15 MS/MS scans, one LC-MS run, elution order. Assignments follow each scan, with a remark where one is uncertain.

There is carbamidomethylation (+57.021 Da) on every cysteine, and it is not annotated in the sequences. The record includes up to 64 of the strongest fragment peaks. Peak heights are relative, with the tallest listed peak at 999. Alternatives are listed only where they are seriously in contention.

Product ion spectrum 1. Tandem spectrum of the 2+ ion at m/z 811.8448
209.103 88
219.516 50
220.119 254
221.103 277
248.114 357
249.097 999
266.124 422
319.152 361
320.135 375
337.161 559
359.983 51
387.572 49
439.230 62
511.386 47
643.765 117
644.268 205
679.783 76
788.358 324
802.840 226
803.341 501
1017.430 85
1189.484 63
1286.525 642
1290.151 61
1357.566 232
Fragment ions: 209.103: internal HA; 248.114: b2-H2O; 249.097: b2-NH3; 266.124: b2; 319.152: b3-H2O; 320.135: b3-NH3; 337.161: b3; 439.230: y3; 643.765: y11 2+; 788.358: y6; 802.840: p-H2O 2+; 803.341: p-NH3 2+; 1017.430: y8; 1189.484: y10; 1286.525: y11; 1357.566: y12
Call: QHAPGDNN[Deamidated]GYEYTR
Match confidence: moderate
Alternative assignments: QHAPGDN[Deamidated]NGYEYTR (very weak)
The site of the modification is ambiguous.

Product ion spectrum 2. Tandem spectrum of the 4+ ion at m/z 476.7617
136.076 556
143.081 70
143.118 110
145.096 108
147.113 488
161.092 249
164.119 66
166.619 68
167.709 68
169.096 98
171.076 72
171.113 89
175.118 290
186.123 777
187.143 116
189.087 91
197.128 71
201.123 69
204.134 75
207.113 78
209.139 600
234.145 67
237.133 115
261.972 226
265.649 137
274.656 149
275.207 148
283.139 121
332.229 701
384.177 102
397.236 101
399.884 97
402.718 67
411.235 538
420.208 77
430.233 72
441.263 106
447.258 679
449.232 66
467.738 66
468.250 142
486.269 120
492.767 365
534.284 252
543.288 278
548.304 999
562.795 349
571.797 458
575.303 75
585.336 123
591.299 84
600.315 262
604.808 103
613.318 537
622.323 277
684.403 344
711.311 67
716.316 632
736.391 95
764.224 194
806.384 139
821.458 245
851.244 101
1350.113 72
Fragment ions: 136.076: immonium Y; 143.118: internal AV-CO; 147.113: y1; 166.619: y3 2+; 169.096: b2-NH3; 171.113: internal AV; 186.123: b2; 209.139: internal VH-CO; 237.133: internal VH; 265.649: y5-H2O 2+; 274.656: y5 2+; 275.207: y2; 332.229: y3; 402.718: b8-NH3 2+; 411.235: b8 2+; 430.233: y4-NH3; 447.258: y4; 468.250: b5-H2O; 486.269: b5; 492.767: b9 2+; 534.284: b10-H2O 2+; 543.288: b10 2+; 548.304: y5; 562.795: b11-H2O 2+; 571.797: b11 2+; 585.336: b6; 613.318: b12-H2O 2+; 622.323: b12 2+; 684.403: b7; 736.391: y14-H2O 2+; 821.458: b8
Call: KGQTAVVHYTGTLTN[Deamidated]GKK
Match confidence: strong

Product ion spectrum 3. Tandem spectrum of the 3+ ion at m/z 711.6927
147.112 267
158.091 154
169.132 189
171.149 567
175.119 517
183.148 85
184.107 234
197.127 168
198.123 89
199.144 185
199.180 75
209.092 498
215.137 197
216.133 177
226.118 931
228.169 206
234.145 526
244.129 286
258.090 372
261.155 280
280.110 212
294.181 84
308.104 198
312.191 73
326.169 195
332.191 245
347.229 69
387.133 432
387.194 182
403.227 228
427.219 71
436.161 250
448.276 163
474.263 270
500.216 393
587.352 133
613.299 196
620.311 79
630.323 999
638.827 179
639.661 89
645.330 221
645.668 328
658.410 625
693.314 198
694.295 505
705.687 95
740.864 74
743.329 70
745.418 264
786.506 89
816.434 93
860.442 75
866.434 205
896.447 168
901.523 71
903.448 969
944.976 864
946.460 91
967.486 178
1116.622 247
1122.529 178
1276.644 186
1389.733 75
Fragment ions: 147.112: y1; 216.133: a2; 226.118: b2-H2O; 234.145: y2; 244.129: b2; 294.181: internal PIT-H2O; 312.191: internal PIT; 347.229: y3; 387.133: internal PCE; 448.276: y4; 500.216: b8-NH3 2+; 613.299: internal PCEIL; 630.323: y12-NH3 2+; 638.827: y12 2+; 658.410: y6; 705.687: p-NH3 3+; 743.329: b6; 786.506: y7; 816.434: y15 2+; 896.447: y16 2+; 901.523: y8; 944.976: y17 2+; 1116.622: y11; 1276.644: y12; 1389.733: y13
Call: DKPCEILCGSADKPITISK with an M+1 precursor
Match confidence: strong

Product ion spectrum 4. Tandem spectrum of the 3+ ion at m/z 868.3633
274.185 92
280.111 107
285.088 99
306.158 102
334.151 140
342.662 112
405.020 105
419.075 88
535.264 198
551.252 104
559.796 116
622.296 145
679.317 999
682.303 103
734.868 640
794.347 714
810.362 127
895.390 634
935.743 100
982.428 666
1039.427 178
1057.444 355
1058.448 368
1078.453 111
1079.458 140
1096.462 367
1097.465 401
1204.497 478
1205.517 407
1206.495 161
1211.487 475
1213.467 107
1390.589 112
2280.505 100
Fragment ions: 274.185: y2; 306.158: internal FW-CO; 334.151: internal FW; 535.264: y4; 551.252: b6; 622.296: y5; 679.317: y6; 794.347: y7; 810.362: b9; 895.390: y8; 982.428: y9; 1039.427: b11-H2O; 1057.444: b11; 1058.448: b11 13C; 1078.453: y10-H2O; 1079.458: y10-NH3; 1096.462: y10; 1097.465: y10 13C; 1204.497: b12; 1206.495: y22-NH3 2+; 1211.487: y11; 1390.589: b13
Call: N[Deamidated]GAGLHTASSCFWDNSTDGSCTVR with an M+2 precursor
Match confidence: strong

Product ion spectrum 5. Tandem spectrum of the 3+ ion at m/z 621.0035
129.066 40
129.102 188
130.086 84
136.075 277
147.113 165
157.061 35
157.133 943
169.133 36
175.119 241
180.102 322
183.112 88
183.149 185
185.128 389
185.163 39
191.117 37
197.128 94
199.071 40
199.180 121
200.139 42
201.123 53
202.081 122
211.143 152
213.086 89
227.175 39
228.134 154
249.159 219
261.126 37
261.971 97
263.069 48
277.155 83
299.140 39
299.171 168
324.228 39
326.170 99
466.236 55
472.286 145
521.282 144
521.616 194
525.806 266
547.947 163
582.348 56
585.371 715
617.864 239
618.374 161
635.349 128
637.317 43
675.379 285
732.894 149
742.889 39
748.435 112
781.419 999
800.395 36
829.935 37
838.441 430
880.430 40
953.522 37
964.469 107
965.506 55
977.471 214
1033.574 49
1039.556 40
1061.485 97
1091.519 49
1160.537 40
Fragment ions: 157.133: a2; 169.133: internal PV-CO; 175.119: y1; 183.149: internal LP-CO; 185.128: b2; 197.128: internal PV; 200.139: internal LN-CO; 211.143: internal LP; 213.086: internal PD; 228.134: internal LN; 299.171: b3; 521.282: y14 3+; 521.616: y14 3+ 13C; 525.806: y9 2+; 582.348: y10 2+; 585.371: y5; 617.864: y11 2+; 675.379: y12 2+; 732.894: y13 2+; 781.419: y14 2+; 829.935: y15-NH3 2+; 838.441: y15 2+; 1033.574: y9-NH3
Call: ALNPDDALPRPDPVITR with an M+1 precursor
Match confidence: very strong

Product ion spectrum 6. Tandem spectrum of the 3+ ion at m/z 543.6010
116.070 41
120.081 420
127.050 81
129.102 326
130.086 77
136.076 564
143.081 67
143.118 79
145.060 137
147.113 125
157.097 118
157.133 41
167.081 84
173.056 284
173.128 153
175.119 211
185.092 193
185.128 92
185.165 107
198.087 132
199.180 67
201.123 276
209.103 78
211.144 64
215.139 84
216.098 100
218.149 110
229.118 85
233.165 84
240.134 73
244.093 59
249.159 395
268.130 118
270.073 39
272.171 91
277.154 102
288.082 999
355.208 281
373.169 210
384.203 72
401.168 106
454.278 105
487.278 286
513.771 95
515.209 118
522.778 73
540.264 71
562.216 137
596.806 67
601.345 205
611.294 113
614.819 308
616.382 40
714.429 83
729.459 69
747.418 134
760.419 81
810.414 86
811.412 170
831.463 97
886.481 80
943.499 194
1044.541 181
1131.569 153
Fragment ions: 120.081: immonium F; 129.102: y1-H2O; 130.086: y1-NH3; 145.060: a2; 147.113: y1; 157.097: internal PS-CO; 167.081: internal PS-H2O; 173.056: b2; 185.092: internal PS; 198.087: internal TGG-H2O; 201.123: y2-NH3; 209.103: internal HA; 211.144: internal LP; 216.098: internal TGG; 218.149: y2; 229.118: internal DL; 270.073: b3-H2O; 288.082: b3; 355.208: y3; 373.169: a4; 384.203: internal FVH; 401.168: b4; 454.278: y4; 513.771: y10-H2O 2+; 515.209: internal PSTGGD; 522.778: y10 2+; 601.345: y5; 614.819: y12 2+; 714.429: y6; 886.481: y8; 943.499: y9; 1044.541: y10; 1131.569: y11
Call: N[Deamidated]GDLPSTGGDIFVHAK
Match confidence: very strong

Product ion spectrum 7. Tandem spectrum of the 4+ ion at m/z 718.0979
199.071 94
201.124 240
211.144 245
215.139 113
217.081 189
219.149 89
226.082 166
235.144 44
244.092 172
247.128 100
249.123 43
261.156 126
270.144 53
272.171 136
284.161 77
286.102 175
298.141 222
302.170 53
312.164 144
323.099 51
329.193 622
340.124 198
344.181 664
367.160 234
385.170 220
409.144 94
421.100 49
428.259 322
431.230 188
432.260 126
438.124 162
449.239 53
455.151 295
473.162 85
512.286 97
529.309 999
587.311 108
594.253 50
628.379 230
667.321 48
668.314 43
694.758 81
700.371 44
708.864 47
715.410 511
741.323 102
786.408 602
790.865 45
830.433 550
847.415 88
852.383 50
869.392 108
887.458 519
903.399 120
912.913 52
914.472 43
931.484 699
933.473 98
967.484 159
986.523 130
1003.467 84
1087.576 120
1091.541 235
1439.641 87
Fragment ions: 199.071: internal ES-H2O; 201.124: internal SI; 215.139: internal TL; 217.081: internal ES; 226.082: b2-H2O; 244.092: b2; 272.171: y2; 284.161: internal SIT-H2O; 298.141: internal PAE; 302.170: internal SIT; 312.164: y3-NH3; 329.193: y3; 340.124: b3-H2O; 385.170: internal PAES; 428.259: y4; 455.151: b4-H2O; 473.162: b4; 512.286: y5-NH3; 529.309: y5; 628.379: y6; 715.410: y7; 830.433: y8; 903.399: b18-H2O 2+; 931.484: y9; 1439.641: b14
Call: ENNDPTTLTTSHGAPAESITDSVTVGPR with an M+2 precursor
Match confidence: strong

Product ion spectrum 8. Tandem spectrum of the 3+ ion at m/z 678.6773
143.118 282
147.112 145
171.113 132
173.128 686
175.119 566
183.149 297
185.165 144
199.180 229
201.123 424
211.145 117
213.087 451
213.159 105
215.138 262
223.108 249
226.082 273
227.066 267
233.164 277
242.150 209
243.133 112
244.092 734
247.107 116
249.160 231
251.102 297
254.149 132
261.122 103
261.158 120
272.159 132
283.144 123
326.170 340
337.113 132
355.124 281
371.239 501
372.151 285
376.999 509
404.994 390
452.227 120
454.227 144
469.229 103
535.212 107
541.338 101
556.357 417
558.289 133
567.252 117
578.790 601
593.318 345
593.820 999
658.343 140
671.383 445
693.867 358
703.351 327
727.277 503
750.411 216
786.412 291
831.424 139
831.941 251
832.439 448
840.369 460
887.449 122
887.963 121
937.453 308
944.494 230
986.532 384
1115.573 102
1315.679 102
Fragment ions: 175.119: y1; 226.082: b2-H2O; 227.066: b2-NH3; 244.092: b2; 254.149: internal LAS-H2O; 272.159: internal LAS; 355.124: b3-NH3; 371.239: y3; 372.151: b3; 535.212: b4; 556.357: y5; 558.289: y10 2+; 658.343: y12 2+; 671.383: y6; 693.867: y13 2+; 750.411: y14 2+; 786.412: y7; 831.941: y15 2+; 832.439: y15 2+ 13C; 887.449: y16-NH3 2+; 986.532: y9; 1115.573: y10; 1315.679: y12
Call: DQQYLASLESLDN[Deamidated]GKPVR
Match confidence: very strong

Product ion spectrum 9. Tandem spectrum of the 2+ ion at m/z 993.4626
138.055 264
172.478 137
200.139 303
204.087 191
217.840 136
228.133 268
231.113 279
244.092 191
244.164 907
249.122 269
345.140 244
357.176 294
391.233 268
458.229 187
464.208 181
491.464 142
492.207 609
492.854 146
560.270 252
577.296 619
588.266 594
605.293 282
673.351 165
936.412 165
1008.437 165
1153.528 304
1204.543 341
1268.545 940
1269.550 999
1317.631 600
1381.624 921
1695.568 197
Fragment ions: 200.139: internal NI-CO; 228.133: internal NI; 231.113: b2-H2O; 244.092: internal EN; 244.164: y2; 249.122: b2; 345.140: internal TEN; 357.176: internal ENI; 391.233: y3; 492.207: b4; 577.296: a5; 588.266: b5-NH3; 605.293: b5; 1153.528: y10; 1204.543: y11-CH4SO; 1268.545: y11; 1269.550: y11 13C; 1317.631: y12-CH4SO; 1381.624: y12
Call: FTENILN[Deamidated]GEEM[Oxidation]ATQFPK
Match confidence: strong

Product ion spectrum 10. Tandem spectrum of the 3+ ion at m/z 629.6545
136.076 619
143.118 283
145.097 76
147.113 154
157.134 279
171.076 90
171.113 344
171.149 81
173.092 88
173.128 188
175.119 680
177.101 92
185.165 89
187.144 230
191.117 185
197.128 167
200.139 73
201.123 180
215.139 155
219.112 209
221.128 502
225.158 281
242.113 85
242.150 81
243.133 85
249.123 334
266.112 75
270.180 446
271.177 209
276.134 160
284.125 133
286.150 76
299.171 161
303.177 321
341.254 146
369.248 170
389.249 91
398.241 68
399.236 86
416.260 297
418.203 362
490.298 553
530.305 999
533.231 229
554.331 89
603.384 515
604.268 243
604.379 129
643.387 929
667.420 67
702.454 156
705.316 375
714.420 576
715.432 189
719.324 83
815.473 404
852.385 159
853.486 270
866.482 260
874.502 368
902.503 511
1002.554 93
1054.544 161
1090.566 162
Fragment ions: 175.119: y1; 221.128: a2; 249.123: b2; 389.249: y3; 490.298: y4; 603.384: y5; 702.454: y6; 719.324: b7-H2O; 874.502: y8; 1002.554: y9
Call: TFLGTCGFQGDVLTLTR with an M+1 precursor
Match confidence: very strong

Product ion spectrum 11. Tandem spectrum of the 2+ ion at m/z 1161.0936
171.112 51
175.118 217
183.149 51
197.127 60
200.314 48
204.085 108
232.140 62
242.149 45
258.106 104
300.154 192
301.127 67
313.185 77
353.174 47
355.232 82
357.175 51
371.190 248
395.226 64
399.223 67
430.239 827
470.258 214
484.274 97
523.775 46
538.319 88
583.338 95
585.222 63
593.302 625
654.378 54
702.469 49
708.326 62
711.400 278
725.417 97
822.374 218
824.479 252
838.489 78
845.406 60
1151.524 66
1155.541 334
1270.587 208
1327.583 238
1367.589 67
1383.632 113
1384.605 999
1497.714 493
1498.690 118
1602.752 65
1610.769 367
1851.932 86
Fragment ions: 171.112: b2; 175.118: y1; 232.140: y2; 242.149: internal LQ; 300.154: internal ALD; 313.185: internal ALQ; 355.232: internal LQL; 371.190: internal ALDA; 399.223: b4; 430.239: y4; 470.258: b5; 583.338: b6; 593.302: y5; 708.326: y6; 711.400: b7; 822.374: y7; 824.479: b8; 1155.541: y10; 1327.583: y12; 1367.589: y13-NH3; 1384.605: y13; 1610.769: y15; 1851.932: y17
Call: VALDALQLLGGN[Deamidated]GYINDYPTGR
Match confidence: strong

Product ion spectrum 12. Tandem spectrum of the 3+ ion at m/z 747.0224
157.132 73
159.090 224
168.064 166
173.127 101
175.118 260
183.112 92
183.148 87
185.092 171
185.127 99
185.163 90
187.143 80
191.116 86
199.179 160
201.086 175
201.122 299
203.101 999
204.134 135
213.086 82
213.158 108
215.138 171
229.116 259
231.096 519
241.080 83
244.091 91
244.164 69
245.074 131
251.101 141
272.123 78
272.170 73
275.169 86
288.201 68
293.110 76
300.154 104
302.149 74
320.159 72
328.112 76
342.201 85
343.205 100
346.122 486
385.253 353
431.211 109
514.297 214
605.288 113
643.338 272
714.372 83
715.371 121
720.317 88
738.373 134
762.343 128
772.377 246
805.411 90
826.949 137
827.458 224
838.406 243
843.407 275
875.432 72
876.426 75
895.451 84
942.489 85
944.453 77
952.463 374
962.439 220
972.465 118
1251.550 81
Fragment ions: 157.132: a2; 159.090: immonium W; 175.118: y1; 185.127: b2; 288.201: y2; 342.201: internal DLL; 385.253: y3; 514.297: y4; 643.338: y5; 762.343: b6; 772.377: y6; 843.407: y7; 875.432: b7; 972.465: y8
Call: IAFEWDLLDYEAEEEPLR with an M+1 precursor
Match confidence: very strong

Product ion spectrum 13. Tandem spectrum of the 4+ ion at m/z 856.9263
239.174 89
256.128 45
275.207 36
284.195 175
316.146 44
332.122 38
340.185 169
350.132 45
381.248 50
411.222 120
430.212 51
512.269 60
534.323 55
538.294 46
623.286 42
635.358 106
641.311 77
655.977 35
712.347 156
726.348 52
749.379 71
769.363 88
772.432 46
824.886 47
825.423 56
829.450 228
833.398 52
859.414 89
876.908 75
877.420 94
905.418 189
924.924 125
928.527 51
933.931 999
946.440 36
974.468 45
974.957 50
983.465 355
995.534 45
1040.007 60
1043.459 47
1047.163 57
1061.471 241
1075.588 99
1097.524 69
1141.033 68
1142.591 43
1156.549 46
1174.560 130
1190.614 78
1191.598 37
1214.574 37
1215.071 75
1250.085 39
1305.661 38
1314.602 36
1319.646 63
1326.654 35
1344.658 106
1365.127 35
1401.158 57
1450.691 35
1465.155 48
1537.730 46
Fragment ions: 275.207: y2; 284.195: b3; 316.146: internal SDL; 332.122: internal FSD-H2O; 340.185: internal PIE; 350.132: internal FSD; 381.248: b4; 411.222: internal PIEA; 512.269: internal PIEAT; 534.323: y5; 538.294: y10 2+; 635.358: y6; 641.311: internal PIEATE; 655.977: y19 3+; 769.363: y14 2+; 772.432: y7; 824.886: y15-NH3 2+; 829.450: y8; 833.398: y15 2+; 876.908: y16 2+; 905.418: y17 2+; 924.924: y18-H2O 2+; 928.527: y9; 933.931: y18 2+; 974.468: y19-H2O 2+; 974.957: y19-NH3 2+; 983.465: y19 2+; 995.534: b10; 1040.007: y20 2+; 1047.163: y30 3+; 1075.588: y10; 1097.524: y21 2+; 1141.033: y22 2+; 1142.591: b11; 1190.614: y11; 1214.574: y23 2+; 1215.071: y23 2+ 13C; 1250.085: y24 2+; 1314.602: y25 2+; 1319.646: y12; 1326.654: b13-H2O; 1344.658: b13; 1365.127: y26 2+; 1450.691: y13; 1465.155: y28 2+; 1537.730: y14
Call: GLLPIEATEAFSDLVGGSQSMEDFVGHTSATKK with an M+2 precursor
Match confidence: very strong

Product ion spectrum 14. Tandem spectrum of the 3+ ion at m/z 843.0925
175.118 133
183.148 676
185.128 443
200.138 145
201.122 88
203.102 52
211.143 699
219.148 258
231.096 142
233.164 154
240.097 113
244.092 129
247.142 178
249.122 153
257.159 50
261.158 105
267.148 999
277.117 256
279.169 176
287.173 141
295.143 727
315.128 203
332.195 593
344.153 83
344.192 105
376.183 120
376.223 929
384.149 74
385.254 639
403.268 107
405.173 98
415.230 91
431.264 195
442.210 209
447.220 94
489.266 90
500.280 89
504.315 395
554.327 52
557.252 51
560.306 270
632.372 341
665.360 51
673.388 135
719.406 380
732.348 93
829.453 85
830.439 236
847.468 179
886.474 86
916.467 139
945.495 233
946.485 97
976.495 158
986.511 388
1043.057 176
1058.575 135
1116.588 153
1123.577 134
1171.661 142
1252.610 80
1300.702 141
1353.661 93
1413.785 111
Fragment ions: 185.128: b2; 257.159: internal GAK; 261.158: y2-H2O; 279.169: y2; 315.128: internal NEA; 332.195: b3; 344.153: internal QSGA; 344.192: internal SGAK; 376.183: internal FVE; 376.223: y3; 403.268: a4; 405.173: internal FEQ; 415.230: y8-H2O 2+; 431.264: b4; 489.266: internal IFVE; 504.315: y4; 560.306: b5; 632.372: y6; 673.388: b6; 719.406: y7; 829.453: y8-H2O; 830.439: y8-NH3; 847.468: y8; 916.467: b8; 976.495: y9; 1123.577: y10; 1252.610: y11; 1353.661: y12
Call: AIFVELNEAWTEFEQSGAKPLF with an M+1 precursor
Match confidence: very strong

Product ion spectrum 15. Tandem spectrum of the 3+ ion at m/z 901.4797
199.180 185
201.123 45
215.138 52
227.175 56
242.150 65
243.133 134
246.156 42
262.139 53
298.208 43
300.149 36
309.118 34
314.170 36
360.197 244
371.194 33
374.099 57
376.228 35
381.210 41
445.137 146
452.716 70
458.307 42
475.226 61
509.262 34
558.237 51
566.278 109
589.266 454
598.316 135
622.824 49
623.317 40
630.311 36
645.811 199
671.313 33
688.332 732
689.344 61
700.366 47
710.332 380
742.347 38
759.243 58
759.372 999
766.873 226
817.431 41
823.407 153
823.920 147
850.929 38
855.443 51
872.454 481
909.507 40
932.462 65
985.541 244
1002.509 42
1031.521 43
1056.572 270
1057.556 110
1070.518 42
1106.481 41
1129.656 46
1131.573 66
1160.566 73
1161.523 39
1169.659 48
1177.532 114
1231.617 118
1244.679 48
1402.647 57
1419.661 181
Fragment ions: 199.180: internal LL-CO; 215.138: internal LT; 227.175: internal LL; 242.150: b2; 243.133: internal IE; 246.156: y2; 314.170: internal EAI; 360.197: y3; 371.194: b3; 475.226: y4; 589.266: y5; 598.316: b5; 671.313: y6-NH3; 688.332: y6; 742.347: y7-NH3; 759.372: y7; 872.454: y8; 985.541: y9; 1056.572: y10; 1106.481: b9; 1169.659: y11; 1177.532: b10; 1402.647: b12-NH3; 1419.661: b12
Call: LQENLTYDEAIELLALLAVNDNAR with an M+1 precursor
Match confidence: strong

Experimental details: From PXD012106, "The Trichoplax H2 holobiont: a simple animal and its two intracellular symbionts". organism=Trichoplax sp. H2. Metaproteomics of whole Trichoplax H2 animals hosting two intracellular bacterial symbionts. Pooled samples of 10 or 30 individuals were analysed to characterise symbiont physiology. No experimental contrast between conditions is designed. The sample: material: whole animals. The enzyme used for digestion was trypsin. Note that the data were acquired on Q Exactive with HCD fragmentation.